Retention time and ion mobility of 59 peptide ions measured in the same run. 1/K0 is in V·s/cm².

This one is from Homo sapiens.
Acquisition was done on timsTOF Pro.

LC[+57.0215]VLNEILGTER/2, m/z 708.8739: 77.7 min, 1/K0 1.006
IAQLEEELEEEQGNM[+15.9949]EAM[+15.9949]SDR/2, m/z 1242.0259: 54.5 min, 1/K0 1.249
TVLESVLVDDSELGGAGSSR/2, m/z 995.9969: 74.2 min, 1/K0 1.164
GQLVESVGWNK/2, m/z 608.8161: 46.8 min, 1/K0 0.925
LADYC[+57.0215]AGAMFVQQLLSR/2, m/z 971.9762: 97.9 min, 1/K0 1.147
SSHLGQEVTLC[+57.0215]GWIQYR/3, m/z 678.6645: 66.6 min, 1/K0 0.880
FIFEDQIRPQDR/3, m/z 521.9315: 53.5 min, 1/K0 0.831
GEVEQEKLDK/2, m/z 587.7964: 16.4 min, 1/K0 0.900
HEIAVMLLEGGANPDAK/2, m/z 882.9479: 59.7 min, 1/K0 1.125
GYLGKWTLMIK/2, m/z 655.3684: 75.8 min, 1/K0 0.969
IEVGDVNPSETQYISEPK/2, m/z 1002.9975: 58.2 min, 1/K0 1.178
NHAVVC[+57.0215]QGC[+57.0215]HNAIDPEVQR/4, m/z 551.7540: 29.0 min, 1/K0 0.828
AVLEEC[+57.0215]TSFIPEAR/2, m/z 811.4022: 61.9 min, 1/K0 1.069
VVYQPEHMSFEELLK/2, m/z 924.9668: 70.3 min, 1/K0 1.175
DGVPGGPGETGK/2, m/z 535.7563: 23.1 min, 1/K0 0.849
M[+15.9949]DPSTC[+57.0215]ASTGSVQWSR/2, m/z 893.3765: 38.8 min, 1/K0 1.072
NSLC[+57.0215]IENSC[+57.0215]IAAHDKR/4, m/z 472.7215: 31.4 min, 1/K0 0.774
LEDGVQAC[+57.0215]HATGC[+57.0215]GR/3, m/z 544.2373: 22.0 min, 1/K0 0.800
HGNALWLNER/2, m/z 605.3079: 35.6 min, 1/K0 0.933
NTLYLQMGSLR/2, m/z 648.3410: 60.7 min, 1/K0 0.945
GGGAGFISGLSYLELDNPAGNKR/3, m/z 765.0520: 77.9 min, 1/K0 0.980
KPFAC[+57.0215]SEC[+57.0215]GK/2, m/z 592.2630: 10.0 min, 1/K0 0.880
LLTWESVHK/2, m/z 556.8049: 40.9 min, 1/K0 0.886
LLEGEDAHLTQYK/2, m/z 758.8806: 41.0 min, 1/K0 1.078
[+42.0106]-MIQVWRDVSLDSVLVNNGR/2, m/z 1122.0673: 103.6 min, 1/K0 1.249
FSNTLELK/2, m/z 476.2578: 41.4 min, 1/K0 0.826
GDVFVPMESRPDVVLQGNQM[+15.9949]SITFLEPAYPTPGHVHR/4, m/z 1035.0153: 80.9 min, 1/K0 1.156
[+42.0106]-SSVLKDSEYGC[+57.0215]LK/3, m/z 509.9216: 44.6 min, 1/K0 0.870
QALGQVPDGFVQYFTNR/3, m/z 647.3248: 84.3 min, 1/K0 0.926
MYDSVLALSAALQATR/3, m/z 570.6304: 87.3 min, 1/K0 0.911
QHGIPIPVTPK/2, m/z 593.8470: 40.9 min, 1/K0 0.911
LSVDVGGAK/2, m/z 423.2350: 22.9 min, 1/K0 0.769
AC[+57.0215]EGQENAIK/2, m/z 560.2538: 14.7 min, 1/K0 0.867
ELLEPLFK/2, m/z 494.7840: 68.8 min, 1/K0 0.849
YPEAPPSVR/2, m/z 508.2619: 32.8 min, 1/K0 0.855
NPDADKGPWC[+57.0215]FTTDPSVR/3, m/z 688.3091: 55.5 min, 1/K0 0.887
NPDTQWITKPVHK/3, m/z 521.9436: 33.6 min, 1/K0 0.801
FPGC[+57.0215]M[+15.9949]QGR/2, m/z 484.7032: 19.2 min, 1/K0 0.807
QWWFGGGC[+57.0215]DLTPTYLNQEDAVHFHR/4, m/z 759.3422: 79.8 min, 1/K0 0.952
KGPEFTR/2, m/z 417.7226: 8.3 min, 1/K0 0.788
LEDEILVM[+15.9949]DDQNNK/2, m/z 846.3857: 47.7 min, 1/K0 1.065
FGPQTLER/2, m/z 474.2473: 35.8 min, 1/K0 0.829
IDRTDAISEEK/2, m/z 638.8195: 21.9 min, 1/K0 0.939
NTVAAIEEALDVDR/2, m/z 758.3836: 74.9 min, 1/K0 1.063
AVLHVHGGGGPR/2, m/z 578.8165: 13.1 min, 1/K0 0.894
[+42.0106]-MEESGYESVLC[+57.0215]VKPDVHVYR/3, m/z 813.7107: 71.0 min, 1/K0 0.995
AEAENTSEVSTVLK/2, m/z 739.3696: 41.3 min, 1/K0 1.002
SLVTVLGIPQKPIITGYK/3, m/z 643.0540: 76.0 min, 1/K0 0.858
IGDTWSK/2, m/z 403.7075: 24.8 min, 1/K0 0.759
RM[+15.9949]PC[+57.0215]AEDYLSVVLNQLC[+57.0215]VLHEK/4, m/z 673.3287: 95.2 min, 1/K0 0.914
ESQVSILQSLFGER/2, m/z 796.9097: 91.2 min, 1/K0 1.041
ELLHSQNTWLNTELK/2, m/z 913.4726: 59.6 min, 1/K0 1.177
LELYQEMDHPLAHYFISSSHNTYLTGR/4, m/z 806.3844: 72.6 min, 1/K0 1.022
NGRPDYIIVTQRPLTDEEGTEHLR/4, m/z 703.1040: 54.8 min, 1/K0 0.955
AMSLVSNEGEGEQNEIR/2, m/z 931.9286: 45.0 min, 1/K0 1.097
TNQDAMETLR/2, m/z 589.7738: 30.9 min, 1/K0 0.893
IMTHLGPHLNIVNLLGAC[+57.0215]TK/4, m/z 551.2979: 72.9 min, 1/K0 0.857
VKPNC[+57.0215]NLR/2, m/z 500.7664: 10.9 min, 1/K0 0.844
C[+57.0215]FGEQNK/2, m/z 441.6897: 3.8 min, 1/K0 0.783